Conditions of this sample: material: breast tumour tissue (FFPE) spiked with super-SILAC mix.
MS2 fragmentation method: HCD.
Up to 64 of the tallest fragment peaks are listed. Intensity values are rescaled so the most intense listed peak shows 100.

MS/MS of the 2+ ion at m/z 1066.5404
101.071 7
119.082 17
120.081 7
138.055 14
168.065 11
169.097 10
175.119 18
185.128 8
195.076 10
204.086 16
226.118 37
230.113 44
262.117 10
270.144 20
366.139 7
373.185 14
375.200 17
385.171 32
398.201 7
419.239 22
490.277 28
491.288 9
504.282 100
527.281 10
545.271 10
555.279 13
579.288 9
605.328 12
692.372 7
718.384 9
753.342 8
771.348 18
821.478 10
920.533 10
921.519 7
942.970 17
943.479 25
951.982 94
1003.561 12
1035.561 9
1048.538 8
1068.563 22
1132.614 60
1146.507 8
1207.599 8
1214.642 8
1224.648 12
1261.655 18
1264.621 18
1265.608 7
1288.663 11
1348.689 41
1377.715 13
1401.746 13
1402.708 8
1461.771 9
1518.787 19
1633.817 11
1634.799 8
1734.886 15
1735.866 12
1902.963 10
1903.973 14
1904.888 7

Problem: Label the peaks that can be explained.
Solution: 175.119 (y(1)), 419.239 (y(3)), 490.277 (y(4)), 920.533 (y(8)), 1035.561 (y(9)), 1132.614 (y(10)), 1261.655 (y(11)), 1348.689 (y(12)), 1461.771 (y(13)), 1518.787 (y(14)), 1633.817 (y(15)), 1902.963 (y(18)), 951.982 (y(18)^2), 230.113 (b(2)), 398.201 (b(4)), 942.970 (y(18)-H2O^2), 169.097 (internal PA), 185.128 (internal AI), 226.118 (internal QP), 270.144 (internal PAT), 385.171 (internal PATD), 555.279 (internal PATDGL), 101.071 (immonium Q), 120.081 (immonium F), 943.479 (y(18)-H2O^2 iso1), 1903.973 (y(18) iso1)

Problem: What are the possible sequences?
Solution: TQPATDGLSEPDVFAIAPFR [confident]

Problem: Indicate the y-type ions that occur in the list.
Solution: y1, y3, y4, y8, y9, y10, y11, y12, y13, y14, y15 and y18.

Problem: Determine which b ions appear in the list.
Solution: b2 and b4.

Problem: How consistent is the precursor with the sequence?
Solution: Expected m/z 1066.5366; deviation +3.6 ppm.